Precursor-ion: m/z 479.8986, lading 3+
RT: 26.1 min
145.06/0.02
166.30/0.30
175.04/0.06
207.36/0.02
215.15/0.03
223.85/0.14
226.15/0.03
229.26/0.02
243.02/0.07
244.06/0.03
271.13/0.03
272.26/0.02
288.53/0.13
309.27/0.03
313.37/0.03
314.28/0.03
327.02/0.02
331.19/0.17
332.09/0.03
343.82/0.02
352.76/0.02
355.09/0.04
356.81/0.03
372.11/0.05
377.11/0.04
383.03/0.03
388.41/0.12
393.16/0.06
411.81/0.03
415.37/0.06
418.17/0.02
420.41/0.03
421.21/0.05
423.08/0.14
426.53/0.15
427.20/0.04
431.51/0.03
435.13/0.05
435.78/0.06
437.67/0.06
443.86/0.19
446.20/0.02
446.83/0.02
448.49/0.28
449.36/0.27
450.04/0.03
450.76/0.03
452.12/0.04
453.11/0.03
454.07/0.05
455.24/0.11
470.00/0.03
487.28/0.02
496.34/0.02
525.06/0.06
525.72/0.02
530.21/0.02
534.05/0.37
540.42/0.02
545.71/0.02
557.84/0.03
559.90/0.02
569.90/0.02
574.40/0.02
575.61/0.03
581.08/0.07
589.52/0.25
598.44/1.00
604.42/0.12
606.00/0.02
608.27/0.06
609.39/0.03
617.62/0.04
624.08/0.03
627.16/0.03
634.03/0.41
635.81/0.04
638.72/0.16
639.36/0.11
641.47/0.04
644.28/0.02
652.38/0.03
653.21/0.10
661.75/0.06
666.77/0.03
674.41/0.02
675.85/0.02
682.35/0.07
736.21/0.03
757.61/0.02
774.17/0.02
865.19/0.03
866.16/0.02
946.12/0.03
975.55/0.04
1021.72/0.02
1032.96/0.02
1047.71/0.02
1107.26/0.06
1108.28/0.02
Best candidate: [Carbamidomethyl]-NAEKYAEEDRR (confidence 0.80)
Precursor neutral mass: 1436.674 Da
Peak annotations:
ion	m/z
y9++	598.44
y10++	634.03
y8++	534.05
y2++	166.30
y9-H2O++	589.52
y2+	331.19
y10+++ or b7-H2O++	423.08
y3++	223.85
y4++	288.53
y6++	388.41
b2+	243.02
y1+	175.04
b3+	372.11
a2+	215.15
y3+	446.20

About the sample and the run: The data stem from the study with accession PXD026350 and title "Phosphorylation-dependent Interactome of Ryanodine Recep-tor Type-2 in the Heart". The sample originates from Mus musculus. Ventricular lysates immunoprecipitated (anti-RyR2, IgG or beads only) on Protein G agarose, SDS-PAGE, lanes cut into 10 slices, in-gel digestion; nanoLC-MS/MS on LTQ Orbitrap Discovery; MaxQuant LFQ and Proteome Discoverer PSM counts. Recorded for this sample: material: heart ventricle lysate. Enzyme: trypsin. Mass spectrometer: LTQ Orbitrap Discovery. Fragmentation method: CID. The fragment scans are low resolution (about ±0.5 m/z).